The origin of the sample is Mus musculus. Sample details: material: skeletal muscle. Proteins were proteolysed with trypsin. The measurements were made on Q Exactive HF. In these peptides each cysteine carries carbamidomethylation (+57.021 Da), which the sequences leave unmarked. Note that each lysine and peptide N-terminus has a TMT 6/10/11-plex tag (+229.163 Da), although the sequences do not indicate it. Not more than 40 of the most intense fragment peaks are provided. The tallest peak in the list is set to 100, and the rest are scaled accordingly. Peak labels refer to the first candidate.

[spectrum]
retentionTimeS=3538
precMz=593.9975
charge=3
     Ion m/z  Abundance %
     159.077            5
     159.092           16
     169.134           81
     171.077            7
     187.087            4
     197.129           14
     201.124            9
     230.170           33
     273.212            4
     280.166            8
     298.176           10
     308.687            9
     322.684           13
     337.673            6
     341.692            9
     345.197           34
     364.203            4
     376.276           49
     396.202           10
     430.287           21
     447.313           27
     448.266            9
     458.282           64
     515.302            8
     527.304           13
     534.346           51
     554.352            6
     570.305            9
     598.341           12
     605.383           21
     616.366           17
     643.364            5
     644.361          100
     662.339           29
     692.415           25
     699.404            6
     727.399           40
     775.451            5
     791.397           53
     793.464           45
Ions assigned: 644.361 b3 | 169.134 int(PV-CO) | 458.282 b2 | 791.397 b4 | 534.346 y3 | 376.276 y1 | 793.464 y6 | 727.399 b4-CH4SO | 345.197 b1 | 230.170 intact tag | 447.313 y2 | 692.415 y5 | 430.287 a2 | 605.383 y4 | 616.366 a3 | 159.092 immonium W | 197.129 int(PV) | 298.176 int(PVT) | 201.124 int(VT) | 280.166 int(PVT-H2O) | 159.077 int(SA) | 775.451 y6-H2O
Top hit: DIWM[Oxidation]PVTSASAK (prob. 99%)
Modified residues: oxidation on M4 | Calculated mass: 1778.9643 Da | Explained intensity: 82% | Backbone bonds with an ion: 10 of 11 | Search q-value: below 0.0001 | Neutral mass: 1778.971 Da | Order not shown by the fragments: P5-V6